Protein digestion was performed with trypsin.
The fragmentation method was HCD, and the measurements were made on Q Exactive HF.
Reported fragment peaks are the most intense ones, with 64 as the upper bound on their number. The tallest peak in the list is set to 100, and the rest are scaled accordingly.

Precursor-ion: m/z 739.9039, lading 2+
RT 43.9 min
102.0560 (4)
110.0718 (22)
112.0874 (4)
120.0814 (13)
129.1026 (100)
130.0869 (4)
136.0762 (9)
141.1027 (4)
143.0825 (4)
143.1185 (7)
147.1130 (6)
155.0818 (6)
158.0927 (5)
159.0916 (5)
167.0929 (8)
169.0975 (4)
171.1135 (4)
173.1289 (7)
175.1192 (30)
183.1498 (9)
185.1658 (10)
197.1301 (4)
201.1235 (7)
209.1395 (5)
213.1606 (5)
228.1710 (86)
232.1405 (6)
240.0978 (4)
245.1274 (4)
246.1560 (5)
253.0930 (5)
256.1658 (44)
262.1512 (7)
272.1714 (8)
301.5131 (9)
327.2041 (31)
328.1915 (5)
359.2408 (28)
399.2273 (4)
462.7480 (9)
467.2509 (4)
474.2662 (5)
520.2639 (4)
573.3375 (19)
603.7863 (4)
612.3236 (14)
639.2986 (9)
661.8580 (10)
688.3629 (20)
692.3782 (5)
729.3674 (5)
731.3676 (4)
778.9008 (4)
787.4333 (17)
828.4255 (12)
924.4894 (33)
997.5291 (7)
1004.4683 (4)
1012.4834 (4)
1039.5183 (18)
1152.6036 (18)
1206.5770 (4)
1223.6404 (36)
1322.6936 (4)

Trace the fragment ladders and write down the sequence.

Precursor (2+) at m/z 739.9039: neutral mass 1477.793 Da.

The y ladder begins at 19.018 (water plus a proton) and is read from the C-terminus:
y1 175.1192: +156.1014 = R
y2 246.1560: +71.0368 = A
y3 359.2408: +113.0848 = L/I
y4 474.2662: +115.0254 = D
y5 573.3375: +99.0713 = V
y6 688.3629: +115.0254 = D
y7 787.4333: +99.0704 = V
y8 924.4894: +137.0561 = H
y9 1039.5183: +115.0289 = D
y10 1152.6036: +113.0853 = L/I
y11 1223.6404: +71.0368 = A
MH+ - last y ion: 255.16 = a gap that may be R + V (this step gives no order)

Reading the b ions from the N-terminus, with a proton (1.007) as the start:
b2 256.1658: +255.1585 = a gap that may be R + V (this step gives no order)
b3 327.2041: +71.0383 = A
b(n) 692.3782: +365.1741 = unidentified residues

These steps get as far as [255.1585]ALDHVDVDLAR, leaving the gaps open. Any L could be I.

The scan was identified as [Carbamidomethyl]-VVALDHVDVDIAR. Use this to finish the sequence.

[Carbamidomethyl]-VV weighs 255.158, for the gap of 255.1585.
Calculated mass 1477.789 Da; observed 1477.793 Da.

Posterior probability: 85%
Peak annotations:
  110.0718 immonium H
  112.0874 immonium R-NH3
  129.1026 a1
  143.1185 int VA-CO
  158.0927 y1-NH3
  171.1135 int VA
  175.1192 y1
  228.1710 a2
  246.1560 y2
  253.0930 int DH
  256.1658 b2
  327.2041 b3
  359.2408 y3
  399.2273 int VALD
  462.7480 y8²⁺
  474.2662 y4
  520.2639 y9²⁺
  573.3375 y5
  612.3236 y11²⁺
  661.8580 y12²⁺
  688.3629 y6
  692.3782 b6
  787.4333 y7
  924.4894 y8
  1039.5183 y9
  1152.6036 y10
  1223.6404 y11